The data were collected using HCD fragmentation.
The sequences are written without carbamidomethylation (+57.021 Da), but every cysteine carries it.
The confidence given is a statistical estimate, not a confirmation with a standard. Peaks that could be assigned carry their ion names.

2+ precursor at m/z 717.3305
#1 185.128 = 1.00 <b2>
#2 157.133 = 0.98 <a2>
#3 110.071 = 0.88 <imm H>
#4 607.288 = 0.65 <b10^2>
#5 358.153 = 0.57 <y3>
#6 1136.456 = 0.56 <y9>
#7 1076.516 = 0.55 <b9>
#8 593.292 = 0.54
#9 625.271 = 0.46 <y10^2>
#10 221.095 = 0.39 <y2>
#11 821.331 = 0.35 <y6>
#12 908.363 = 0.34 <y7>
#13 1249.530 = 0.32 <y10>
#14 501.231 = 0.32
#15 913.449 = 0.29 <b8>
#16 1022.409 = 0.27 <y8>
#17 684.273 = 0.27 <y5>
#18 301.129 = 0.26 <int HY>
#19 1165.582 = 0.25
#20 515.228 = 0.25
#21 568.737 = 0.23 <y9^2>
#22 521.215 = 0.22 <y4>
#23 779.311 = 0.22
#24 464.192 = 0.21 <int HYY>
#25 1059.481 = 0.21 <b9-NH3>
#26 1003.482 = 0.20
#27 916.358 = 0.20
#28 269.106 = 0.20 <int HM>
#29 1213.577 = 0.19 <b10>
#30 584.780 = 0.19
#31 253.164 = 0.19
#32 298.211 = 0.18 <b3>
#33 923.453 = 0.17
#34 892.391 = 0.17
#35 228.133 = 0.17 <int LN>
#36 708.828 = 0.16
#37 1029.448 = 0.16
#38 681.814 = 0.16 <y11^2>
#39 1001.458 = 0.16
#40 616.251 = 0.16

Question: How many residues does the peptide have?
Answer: The peptide is 12 residues long.

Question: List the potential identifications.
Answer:
1. ALLNNSHYYHMA [secure, 99%]

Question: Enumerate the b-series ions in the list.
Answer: b2, b3, b8, b9 and b10.